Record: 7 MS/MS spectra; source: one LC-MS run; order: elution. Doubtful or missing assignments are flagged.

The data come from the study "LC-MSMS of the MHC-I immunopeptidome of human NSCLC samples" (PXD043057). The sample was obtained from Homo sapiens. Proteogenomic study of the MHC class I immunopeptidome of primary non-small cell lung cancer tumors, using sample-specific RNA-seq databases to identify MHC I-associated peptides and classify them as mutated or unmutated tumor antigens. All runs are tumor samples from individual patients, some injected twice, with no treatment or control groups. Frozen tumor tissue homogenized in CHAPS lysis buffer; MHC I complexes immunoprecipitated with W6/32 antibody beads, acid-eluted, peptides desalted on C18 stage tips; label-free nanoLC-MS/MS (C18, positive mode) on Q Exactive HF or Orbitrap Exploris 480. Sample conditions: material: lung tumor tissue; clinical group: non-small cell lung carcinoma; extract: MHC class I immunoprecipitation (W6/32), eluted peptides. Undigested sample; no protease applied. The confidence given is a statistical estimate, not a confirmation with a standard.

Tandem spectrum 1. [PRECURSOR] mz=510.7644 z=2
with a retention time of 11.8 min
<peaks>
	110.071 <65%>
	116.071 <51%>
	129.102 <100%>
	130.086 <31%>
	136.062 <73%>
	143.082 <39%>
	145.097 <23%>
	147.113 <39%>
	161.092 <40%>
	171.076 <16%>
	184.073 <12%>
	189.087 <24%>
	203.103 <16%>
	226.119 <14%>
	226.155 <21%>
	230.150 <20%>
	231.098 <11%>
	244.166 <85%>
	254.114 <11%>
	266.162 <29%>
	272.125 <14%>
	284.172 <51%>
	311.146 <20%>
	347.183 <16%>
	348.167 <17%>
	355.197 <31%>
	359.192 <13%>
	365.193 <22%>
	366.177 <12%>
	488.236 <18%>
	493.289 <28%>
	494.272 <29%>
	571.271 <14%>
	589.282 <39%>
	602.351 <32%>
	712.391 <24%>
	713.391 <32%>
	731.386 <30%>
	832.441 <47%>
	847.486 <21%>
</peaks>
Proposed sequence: STTETKEPK (very high)
Fragment matches:
<peaks>
	110.071 <65%> (?)
	116.071 <51%> (?)
	129.102 <100%> (y1-18)
	130.086 <31%> (y1-17)
	136.062 <73%> (?)
	143.082 <39%> (?)
	145.097 <23%> (?)
	147.113 <39%> (y1)
	161.092 <40%> (a2)
	171.076 <16%> (b2-18)
	184.073 <12%> (?)
	189.087 <24%> (b2)
	203.103 <16%> (?)
	226.119 <14%> (?)
	226.155 <21%> (y2-18)
	230.150 <20%> (?)
	231.098 <11%> (?)
	244.166 <85%> (y2)
	254.114 <11%> (?)
	266.162 <29%> (?)
	272.125 <14%> (b3-18)
	284.172 <51%> (?)
	311.146 <20%> (?)
	347.183 <16%> (?)
	348.167 <17%> (?)
	355.197 <31%> (y3-18)
	359.192 <13%> (internal-ETK)
	365.193 <22%> (?)
	366.177 <12%> (?)
	488.236 <18%> (internal-ETKE)
	493.289 <28%> (?)
	494.272 <29%> (?)
	571.271 <14%> (?)
	589.282 <39%> (?)
	602.351 <32%> (y5)
	712.391 <24%> (?)
	713.391 <32%> (?)
	731.386 <30%> (y6)
	832.441 <47%> (y7)
	847.486 <21%> (?)
</peaks>

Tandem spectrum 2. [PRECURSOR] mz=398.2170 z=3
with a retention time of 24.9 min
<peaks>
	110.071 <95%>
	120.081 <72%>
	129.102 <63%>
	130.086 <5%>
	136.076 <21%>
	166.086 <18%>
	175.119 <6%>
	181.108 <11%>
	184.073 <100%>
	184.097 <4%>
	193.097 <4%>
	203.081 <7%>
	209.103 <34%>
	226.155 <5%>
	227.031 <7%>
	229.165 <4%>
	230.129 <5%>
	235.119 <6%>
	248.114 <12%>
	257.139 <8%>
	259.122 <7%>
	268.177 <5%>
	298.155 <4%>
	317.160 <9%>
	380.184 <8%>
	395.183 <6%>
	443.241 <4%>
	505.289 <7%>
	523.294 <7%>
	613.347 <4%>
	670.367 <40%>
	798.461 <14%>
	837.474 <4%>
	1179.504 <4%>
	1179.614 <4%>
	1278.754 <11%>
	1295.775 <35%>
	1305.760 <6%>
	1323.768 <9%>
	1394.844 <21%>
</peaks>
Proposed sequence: HAWKGYRKF (high)
Fragment matches:
<peaks>
	110.071 <95%> (imm H)
	120.081 <72%> (imm F)
	129.102 <63%> (?)
	130.086 <5%> (?)
	136.076 <21%> (imm Y)
	166.086 <18%> (y1)
	175.119 <6%> (?)
	181.108 <11%> (a2)
	184.073 <100%> (?)
	184.097 <4%> (?)
	193.097 <4%> (?)
	203.081 <7%> (?)
	209.103 <34%> (b2)
	226.155 <5%> (?)
	227.031 <7%> (?)
	229.165 <4%> (?)
	230.129 <5%> (?)
	235.119 <6%> (?)
	248.114 <12%> (?)
	257.139 <8%> (?)
	259.122 <7%> (?)
	268.177 <5%> (?)
	298.155 <4%> (?)
	317.160 <9%> (?)
	380.184 <8%> (?)
	395.183 <6%> (b3)
	443.241 <4%> (internal-AWKG)
	505.289 <7%> (internal-KGYR)
	523.294 <7%> (?)
	613.347 <4%> (y4)
	670.367 <40%> (y5)
	798.461 <14%> (y6)
	837.474 <4%> (?)
	1179.504 <4%> (?)
	1179.614 <4%> (?)
	1278.754 <11%> (?)
	1295.775 <35%> (?)
	1305.760 <6%> (?)
	1323.768 <9%> (?)
	1394.844 <21%> (?)
</peaks>

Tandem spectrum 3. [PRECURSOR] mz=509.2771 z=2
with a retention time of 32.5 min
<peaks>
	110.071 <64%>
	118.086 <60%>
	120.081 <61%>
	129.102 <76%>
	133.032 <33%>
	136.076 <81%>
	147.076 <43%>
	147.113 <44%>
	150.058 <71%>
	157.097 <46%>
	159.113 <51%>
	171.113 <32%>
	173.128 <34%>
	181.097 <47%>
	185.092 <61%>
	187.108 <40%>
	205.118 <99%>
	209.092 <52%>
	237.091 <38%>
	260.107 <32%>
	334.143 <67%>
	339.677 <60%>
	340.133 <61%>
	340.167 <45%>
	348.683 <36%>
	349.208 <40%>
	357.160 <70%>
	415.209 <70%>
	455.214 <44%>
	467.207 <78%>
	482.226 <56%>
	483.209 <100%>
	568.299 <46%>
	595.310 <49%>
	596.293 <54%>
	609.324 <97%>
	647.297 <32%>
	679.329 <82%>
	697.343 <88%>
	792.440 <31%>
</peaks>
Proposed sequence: no reliable match

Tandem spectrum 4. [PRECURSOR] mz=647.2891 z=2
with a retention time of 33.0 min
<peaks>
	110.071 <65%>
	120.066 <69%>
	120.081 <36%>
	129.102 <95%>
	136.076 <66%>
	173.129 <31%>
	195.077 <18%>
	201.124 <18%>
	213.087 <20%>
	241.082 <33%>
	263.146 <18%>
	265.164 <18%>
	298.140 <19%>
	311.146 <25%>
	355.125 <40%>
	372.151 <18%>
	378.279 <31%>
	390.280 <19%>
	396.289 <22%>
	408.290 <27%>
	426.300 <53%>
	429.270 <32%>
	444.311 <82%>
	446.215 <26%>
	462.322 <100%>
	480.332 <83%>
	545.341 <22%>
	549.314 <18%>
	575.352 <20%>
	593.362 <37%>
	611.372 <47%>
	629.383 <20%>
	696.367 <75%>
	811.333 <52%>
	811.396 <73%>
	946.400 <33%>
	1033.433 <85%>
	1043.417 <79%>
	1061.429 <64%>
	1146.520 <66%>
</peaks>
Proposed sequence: (-17.03)-QENQDGRYSLT (very high)
Fragment matches:
<peaks>
	110.071 <65%> (?)
	120.066 <69%> (y1)
	120.081 <36%> (?)
	129.102 <95%> (?)
	136.076 <66%> (imm Y)
	173.129 <31%> (?)
	195.077 <18%> (?)
	201.124 <18%> (?)
	213.087 <20%> (a2)
	241.082 <33%> (b2)
	263.146 <18%> (?)
	265.164 <18%> (?)
	298.140 <19%> (?)
	311.146 <25%> (?)
	355.125 <40%> (b3)
	372.151 <18%> (internal-ENQ)
	378.279 <31%> (?)
	390.280 <19%> (?)
	396.289 <22%> (?)
	408.290 <27%> (?)
	426.300 <53%> (?)
	429.270 <32%> (?)
	444.311 <82%> (?)
	446.215 <26%> (?)
	462.322 <100%> (?)
	480.332 <83%> (?)
	545.341 <22%> (?)
	549.314 <18%> (?)
	575.352 <20%> (?)
	593.362 <37%> (?)
	611.372 <47%> (?)
	629.383 <20%> (?)
	696.367 <75%> (y6)
	811.333 <52%> (b7)
	811.396 <73%> (y7)
	946.400 <33%> (?)
	1033.433 <85%> (a9)
	1043.417 <79%> (b9-18)
	1061.429 <64%> (b9)
	1146.520 <66%> (?)
</peaks>

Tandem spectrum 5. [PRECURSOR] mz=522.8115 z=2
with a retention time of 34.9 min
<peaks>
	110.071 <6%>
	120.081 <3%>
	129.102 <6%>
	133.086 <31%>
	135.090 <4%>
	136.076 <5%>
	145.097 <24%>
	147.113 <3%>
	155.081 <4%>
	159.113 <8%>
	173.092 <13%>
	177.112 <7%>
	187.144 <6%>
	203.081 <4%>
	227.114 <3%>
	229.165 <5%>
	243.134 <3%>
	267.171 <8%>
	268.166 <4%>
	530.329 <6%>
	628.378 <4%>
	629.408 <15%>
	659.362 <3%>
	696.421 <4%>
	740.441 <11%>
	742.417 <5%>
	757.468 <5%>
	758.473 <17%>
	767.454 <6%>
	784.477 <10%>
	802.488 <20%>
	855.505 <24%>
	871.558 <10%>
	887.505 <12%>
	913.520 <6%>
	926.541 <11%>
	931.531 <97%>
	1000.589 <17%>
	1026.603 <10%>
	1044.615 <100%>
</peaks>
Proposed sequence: TASRVIREL (very high)
Fragment matches:
<peaks>
	110.071 <6%> (?)
	120.081 <3%> (?)
	129.102 <6%> (?)
	133.086 <31%> (?)
	135.090 <4%> (?)
	136.076 <5%> (?)
	145.097 <24%> (a2)
	147.113 <3%> (?)
	155.081 <4%> (b2-18)
	159.113 <8%> (?)
	173.092 <13%> (b2)
	177.112 <7%> (?)
	187.144 <6%> (?)
	203.081 <4%> (?)
	227.114 <3%> (?)
	229.165 <5%> (?)
	243.134 <3%> (y2-18)
	267.171 <8%> (?)
	268.166 <4%> (?)
	530.329 <6%> (y4)
	628.378 <4%> (b6)
	629.408 <15%> (?)
	659.362 <3%> (?)
	696.421 <4%> (?)
	740.441 <11%> (?)
	742.417 <5%> (?)
	757.468 <5%> (?)
	758.473 <17%> (?)
	767.454 <6%> (b7-17)
	784.477 <10%> (b7)
	802.488 <20%> (?)
	855.505 <24%> (y7-17)
	871.558 <10%> (?)
	887.505 <12%> (?)
	913.520 <6%> (b8)
	926.541 <11%> (y8-17)
	931.531 <97%> (?)
	1000.589 <17%> (?)
	1026.603 <10%> (?)
	1044.615 <100%> (p)
</peaks>

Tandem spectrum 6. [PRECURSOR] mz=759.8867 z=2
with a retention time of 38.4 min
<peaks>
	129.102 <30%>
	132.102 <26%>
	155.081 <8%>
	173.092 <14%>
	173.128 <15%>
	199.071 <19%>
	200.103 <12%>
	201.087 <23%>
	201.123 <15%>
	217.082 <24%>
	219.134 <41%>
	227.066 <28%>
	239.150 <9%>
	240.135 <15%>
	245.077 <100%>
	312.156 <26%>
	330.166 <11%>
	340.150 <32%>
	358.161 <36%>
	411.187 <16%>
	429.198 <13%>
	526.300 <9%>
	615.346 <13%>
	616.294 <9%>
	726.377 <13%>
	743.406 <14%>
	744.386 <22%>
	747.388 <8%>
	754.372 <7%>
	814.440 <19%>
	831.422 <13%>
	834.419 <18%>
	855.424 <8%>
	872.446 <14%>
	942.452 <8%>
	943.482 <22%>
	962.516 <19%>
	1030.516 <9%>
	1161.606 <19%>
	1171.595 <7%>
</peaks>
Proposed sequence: EDIAQKSKAEAESL (very high)
Fragment matches:
<peaks>
	129.102 <30%> (?)
	132.102 <26%> (y1)
	155.081 <8%> (?)
	173.092 <14%> (internal-AE-28)
	173.128 <15%> (?)
	199.071 <19%> (?)
	200.103 <12%> (internal-AQ)
	201.087 <23%> (internal-AE)
	201.123 <15%> (y2-18)
	217.082 <24%> (a2)
	219.134 <41%> (y2)
	227.066 <28%> (b2-18)
	239.150 <9%> (?)
	240.135 <15%> (?)
	245.077 <100%> (b2)
	312.156 <26%> (?)
	330.166 <11%> (a3)
	340.150 <32%> (b3-18)
	358.161 <36%> (b3)
	411.187 <16%> (b4-18)
	429.198 <13%> (b4)
	526.300 <9%> (?)
	615.346 <13%> (?)
	616.294 <9%> (?)
	726.377 <13%> (?)
	743.406 <14%> (?)
	744.386 <22%> (?)
	747.388 <8%> (y7)
	754.372 <7%> (b7-18)
	814.440 <19%> (?)
	831.422 <13%> (?)
	834.419 <18%> (y8)
	855.424 <8%> (?)
	872.446 <14%> (?)
	942.452 <8%> (?)
	943.482 <22%> (?)
	962.516 <19%> (y9)
	1030.516 <9%> (?)
	1161.606 <19%> (y11)
	1171.595 <7%> (b11)
</peaks>

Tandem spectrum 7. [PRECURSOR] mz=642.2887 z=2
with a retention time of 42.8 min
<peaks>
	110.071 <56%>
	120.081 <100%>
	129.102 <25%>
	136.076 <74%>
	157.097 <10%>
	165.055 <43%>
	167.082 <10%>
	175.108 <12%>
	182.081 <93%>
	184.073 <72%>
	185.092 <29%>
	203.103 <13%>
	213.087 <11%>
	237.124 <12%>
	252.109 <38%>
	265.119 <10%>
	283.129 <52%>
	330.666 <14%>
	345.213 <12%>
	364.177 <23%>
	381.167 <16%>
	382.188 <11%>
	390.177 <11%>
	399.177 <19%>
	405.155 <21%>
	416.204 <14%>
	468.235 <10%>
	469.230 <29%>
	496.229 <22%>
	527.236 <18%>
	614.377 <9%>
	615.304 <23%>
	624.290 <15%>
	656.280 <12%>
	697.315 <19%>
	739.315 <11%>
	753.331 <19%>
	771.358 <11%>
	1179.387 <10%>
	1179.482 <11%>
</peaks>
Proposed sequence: FPHNFQETTY (high)
Fragment matches:
<peaks>
	110.071 <56%> (imm H)
	120.081 <100%> (imm F)
	129.102 <25%> (?)
	136.076 <74%> (imm Y)
	157.097 <10%> (?)
	165.055 <43%> (?)
	167.082 <10%> (?)
	175.108 <12%> (internal-TT-28)
	182.081 <93%> (y1)
	184.073 <72%> (?)
	185.092 <29%> (internal-TT-18)
	203.103 <13%> (internal-TT)
	213.087 <11%> (?)
	237.124 <12%> (?)
	252.109 <38%> (internal-HN)
	265.119 <10%> (y2-18)
	283.129 <52%> (y2)
	330.666 <14%> (?)
	345.213 <12%> (?)
	364.177 <23%> (b3-18)
	381.167 <16%> (?)
	382.188 <11%> (b3)
	390.177 <11%> (internal-NFQ)
	399.177 <19%> (internal-HNF)
	405.155 <21%> (?)
	416.204 <14%> (?)
	468.235 <10%> (a4)
	469.230 <29%> (?)
	496.229 <22%> (b4)
	527.236 <18%> (internal-HNFQ)
	614.377 <9%> (?)
	615.304 <23%> (?)
	624.290 <15%> (internal-PHNFQ)
	656.280 <12%> (?)
	697.315 <19%> (?)
	739.315 <11%> (?)
	753.331 <19%> (internal-PHNFQE)
	771.358 <11%> (b6)
	1179.387 <10%> (?)
	1179.482 <11%> (?)
</peaks>